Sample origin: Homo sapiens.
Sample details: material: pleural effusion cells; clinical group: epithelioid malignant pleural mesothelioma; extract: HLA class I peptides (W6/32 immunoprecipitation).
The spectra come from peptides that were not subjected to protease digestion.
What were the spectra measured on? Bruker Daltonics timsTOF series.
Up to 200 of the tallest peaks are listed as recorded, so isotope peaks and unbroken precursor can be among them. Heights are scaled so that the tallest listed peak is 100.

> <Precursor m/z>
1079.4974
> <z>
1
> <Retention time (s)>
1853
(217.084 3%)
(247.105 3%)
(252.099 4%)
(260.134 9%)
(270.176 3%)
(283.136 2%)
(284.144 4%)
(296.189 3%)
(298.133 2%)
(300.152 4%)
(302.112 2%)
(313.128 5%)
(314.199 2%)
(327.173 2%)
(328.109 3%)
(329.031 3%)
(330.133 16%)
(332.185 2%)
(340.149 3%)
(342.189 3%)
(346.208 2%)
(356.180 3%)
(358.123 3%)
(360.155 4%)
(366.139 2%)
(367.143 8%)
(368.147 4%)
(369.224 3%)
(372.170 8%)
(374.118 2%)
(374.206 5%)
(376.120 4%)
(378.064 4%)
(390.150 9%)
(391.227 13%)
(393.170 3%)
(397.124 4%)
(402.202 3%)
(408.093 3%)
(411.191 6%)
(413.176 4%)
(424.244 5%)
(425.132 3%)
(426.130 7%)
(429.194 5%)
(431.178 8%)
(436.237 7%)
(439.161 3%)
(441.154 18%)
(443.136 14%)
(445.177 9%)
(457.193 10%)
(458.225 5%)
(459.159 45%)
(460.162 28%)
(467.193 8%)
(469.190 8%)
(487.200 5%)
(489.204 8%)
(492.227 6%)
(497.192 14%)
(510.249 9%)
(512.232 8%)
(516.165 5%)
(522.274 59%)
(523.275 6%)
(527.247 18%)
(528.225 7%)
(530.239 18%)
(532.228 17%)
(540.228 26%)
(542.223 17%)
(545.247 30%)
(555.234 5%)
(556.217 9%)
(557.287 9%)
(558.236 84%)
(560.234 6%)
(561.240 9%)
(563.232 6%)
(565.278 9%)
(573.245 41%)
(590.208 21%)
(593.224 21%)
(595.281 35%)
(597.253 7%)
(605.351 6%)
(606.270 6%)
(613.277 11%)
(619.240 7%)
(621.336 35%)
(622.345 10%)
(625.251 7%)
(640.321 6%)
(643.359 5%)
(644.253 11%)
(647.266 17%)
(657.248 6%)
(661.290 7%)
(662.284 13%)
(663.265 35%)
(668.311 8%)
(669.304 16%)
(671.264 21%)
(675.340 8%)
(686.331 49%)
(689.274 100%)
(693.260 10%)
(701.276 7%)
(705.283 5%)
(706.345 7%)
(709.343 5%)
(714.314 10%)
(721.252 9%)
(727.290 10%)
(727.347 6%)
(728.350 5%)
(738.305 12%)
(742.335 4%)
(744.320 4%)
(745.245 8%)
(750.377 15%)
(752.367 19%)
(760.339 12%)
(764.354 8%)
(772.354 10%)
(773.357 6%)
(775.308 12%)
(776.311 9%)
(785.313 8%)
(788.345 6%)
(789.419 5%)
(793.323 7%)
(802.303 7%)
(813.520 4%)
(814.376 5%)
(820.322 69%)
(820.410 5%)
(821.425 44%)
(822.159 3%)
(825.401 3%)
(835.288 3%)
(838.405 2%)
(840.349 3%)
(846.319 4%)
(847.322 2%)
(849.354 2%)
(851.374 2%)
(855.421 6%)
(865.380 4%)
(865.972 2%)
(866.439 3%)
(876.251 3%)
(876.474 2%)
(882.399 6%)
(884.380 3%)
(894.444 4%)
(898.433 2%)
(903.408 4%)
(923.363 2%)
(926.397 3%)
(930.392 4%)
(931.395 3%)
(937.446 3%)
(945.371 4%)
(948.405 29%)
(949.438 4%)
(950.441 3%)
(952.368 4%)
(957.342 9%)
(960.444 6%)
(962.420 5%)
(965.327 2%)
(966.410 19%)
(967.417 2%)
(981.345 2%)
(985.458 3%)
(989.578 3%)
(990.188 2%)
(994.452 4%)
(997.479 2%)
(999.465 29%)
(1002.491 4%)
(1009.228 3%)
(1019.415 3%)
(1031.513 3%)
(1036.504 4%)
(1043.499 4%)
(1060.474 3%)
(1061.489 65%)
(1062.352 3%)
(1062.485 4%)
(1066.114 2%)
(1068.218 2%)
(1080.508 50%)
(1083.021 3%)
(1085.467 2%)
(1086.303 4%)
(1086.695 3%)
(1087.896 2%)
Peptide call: EEAEVMMKL
Confidence in the match: 0.99
Alternative assignments: -
Formula: C45H78N10O16S2
Calculated monoisotopic mass: 1078.5039 Da
Precursor mass error: -12.7 ppm
Intensity explained: 37%
Bonds covered: 7 of 8
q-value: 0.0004
Protein match: Tyrosine-protein kinase ITK/TSK (ITK, Q08881)
Protein positions: 405-413
Precursor neutral mass: 1078.490 Da
Residues the ladder does not order: none
Peaks accounted for: internal-AEV (300.15), b3 (330.13), internal-EVM (360.16), y3 (391.23), internal-EAEV (429.19), a4 (431.18), b4-H2O (441.15), b4 (459.16), b4 13C (460.16), y4 (522.27), y4 13C (523.28), a5 (530.24), b5-H2O (540.23), b5 (558.24), y5 (621.34), y5 13C (622.35), b6-H2O (671.26), b6 (689.27), y6 (750.38), b7-H2O (802.30), b7 (820.32), y7 (821.43), b8-H2O (930.39), b8-H2O 13C (931.40), b8 (948.41), prec-H2O (1061.49), prec-H2O 13C (1062.49)